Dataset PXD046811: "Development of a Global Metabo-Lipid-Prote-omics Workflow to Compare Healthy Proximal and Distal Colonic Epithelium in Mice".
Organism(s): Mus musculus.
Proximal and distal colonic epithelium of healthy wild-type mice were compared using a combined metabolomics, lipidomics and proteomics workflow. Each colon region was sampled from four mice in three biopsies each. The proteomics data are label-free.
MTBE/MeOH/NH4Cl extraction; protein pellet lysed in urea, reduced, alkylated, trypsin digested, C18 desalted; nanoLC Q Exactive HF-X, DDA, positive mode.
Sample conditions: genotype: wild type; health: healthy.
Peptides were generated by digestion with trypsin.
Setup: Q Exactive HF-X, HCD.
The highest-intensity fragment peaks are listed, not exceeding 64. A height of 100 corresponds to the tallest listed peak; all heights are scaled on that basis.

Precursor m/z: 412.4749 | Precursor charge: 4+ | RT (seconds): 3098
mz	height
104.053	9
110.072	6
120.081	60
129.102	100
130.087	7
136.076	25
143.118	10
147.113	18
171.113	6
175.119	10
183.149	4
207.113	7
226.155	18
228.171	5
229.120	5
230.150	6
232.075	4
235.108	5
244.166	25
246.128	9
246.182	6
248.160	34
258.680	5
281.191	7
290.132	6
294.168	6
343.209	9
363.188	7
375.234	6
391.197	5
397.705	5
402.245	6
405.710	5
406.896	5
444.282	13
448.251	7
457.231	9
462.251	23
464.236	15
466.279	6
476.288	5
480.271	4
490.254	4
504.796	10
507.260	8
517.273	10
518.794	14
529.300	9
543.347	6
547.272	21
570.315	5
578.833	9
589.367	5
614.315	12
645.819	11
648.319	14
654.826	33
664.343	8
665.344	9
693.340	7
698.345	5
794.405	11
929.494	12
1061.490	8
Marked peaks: immonium F 120.081; y1-H2O 129.102; y1-NH3 130.087; y1 147.113; a2 183.149; y2-H2O 230.150; y2 248.160; y3 363.188; b8(2+) 462.251; y4 464.236; b9(2+) 518.794; y11-H2O(2+) 645.819; y11(2+) 654.826; internal PSRDEL 698.345
Putative peptide: IPKPSRDELFTDTK
Match probability: 0.99
Other possibilities: none found
Modified residues: none
Elemental formula: C73H119N19O24
Theoretical neutral mass: 1645.8675 Da
Explained intensity: 44%
Backbone bonds with an ion: 7 of 13
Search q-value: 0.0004
Protein match: Carnitine O-palmitoyltransferase 2, mitochondrial (Cpt2, P52825)
Location: 226-239
Neutral mass: 1645.870 Da
Probably mixed in: LKYALTGDEVK, 3+, precursor 412.90. Ions: y2 246.182; b4 476.288; y4 490.254; y5 547.272; b5 589.367; y6 648.319